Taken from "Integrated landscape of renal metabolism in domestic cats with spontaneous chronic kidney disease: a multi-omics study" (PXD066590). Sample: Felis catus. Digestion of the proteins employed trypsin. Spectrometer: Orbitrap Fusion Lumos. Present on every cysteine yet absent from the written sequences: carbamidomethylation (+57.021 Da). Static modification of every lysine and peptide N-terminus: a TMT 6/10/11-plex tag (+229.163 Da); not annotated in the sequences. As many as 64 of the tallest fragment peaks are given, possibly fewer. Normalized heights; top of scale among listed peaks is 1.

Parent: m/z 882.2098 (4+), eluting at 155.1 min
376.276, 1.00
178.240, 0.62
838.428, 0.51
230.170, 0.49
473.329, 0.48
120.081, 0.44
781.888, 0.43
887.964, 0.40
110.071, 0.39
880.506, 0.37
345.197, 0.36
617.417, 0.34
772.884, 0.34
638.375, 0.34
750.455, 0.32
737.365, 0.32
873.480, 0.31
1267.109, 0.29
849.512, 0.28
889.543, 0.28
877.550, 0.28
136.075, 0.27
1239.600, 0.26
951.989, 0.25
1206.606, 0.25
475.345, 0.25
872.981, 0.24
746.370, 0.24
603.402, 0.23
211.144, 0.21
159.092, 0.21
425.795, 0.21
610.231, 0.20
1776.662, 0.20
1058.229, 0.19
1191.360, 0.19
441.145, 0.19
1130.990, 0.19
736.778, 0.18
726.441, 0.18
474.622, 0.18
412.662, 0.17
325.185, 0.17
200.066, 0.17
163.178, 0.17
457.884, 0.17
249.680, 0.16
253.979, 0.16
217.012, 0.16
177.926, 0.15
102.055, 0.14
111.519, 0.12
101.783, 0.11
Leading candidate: LEQEFTEHFTAIVQGDTLEDIYNQVK (prob. 90%)
PTMs: only the fixed ones; Elemental formula: C153[13C]8H247N35[15N]2O51; Calculated monoisotopic mass: 3524.8081 Da; Intensity explained: 43%; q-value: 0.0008; Neutral mass: 3524.810 Da
Assigned peaks:
376.276, 1.00 y1+
178.240, 0.62 ?
838.428, 0.51 b12++
230.170, 0.49 cleaved tag
473.329, 0.48 ?
120.081, 0.44 F immonium
781.888, 0.43 b11++
887.964, 0.40 b13++
110.071, 0.39 H immonium
880.506, 0.37 y5+
345.197, 0.36 ?
617.417, 0.34 ?
772.884, 0.34 b11-H2O++
638.375, 0.34 ?
750.455, 0.32 ?
737.365, 0.32 b10-H2O++
873.480, 0.31 ?
1267.109, 0.29 b20++
849.512, 0.28 ?
889.543, 0.28 ?
877.550, 0.28 ?
136.075, 0.27 Y immonium
1239.600, 0.26 ?
951.989, 0.25 b14++
1206.606, 0.25 ?
475.345, 0.25 y2+
872.981, 0.24 ?
746.370, 0.24 b10++
603.402, 0.23 y3+
211.144, 0.21 ?
159.092, 0.21 ?
425.795, 0.21 ?
610.231, 0.20 ?
1776.662, 0.20 ?
1058.229, 0.19 ?
1191.360, 0.19 ?
441.145, 0.19 ?
1130.990, 0.19 ?
736.778, 0.18 ?
726.441, 0.18 ?
474.622, 0.18 ?
412.662, 0.17 ?
325.185, 0.17 ?
200.066, 0.17 ?
163.178, 0.17 ?
457.884, 0.17 ?
249.680, 0.16 ?
253.979, 0.16 ?
217.012, 0.16 ?
177.926, 0.15 ?
102.055, 0.14 E immonium
111.519, 0.12 ?
101.783, 0.11 ?